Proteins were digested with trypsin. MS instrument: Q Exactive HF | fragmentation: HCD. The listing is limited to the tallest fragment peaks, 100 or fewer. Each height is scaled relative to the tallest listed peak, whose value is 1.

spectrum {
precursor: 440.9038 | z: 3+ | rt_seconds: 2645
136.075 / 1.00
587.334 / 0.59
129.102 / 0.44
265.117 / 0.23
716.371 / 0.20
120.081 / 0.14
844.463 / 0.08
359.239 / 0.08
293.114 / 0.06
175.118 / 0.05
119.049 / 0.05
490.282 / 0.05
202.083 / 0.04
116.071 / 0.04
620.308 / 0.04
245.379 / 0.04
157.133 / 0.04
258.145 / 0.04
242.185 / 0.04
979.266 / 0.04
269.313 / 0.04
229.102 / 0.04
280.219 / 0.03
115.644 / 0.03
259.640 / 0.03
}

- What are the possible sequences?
  YEALKEPMIAR
Confidence: very strong

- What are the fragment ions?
  immonium Y 136.08, y1 175.12, int PM 229.10, int LK 242.19, int KE 258.15, a2 265.12, b2 293.11, y3 359.24, y4 490.28, y5 587.33, y6 716.37, y7 844.46

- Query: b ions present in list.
  b2.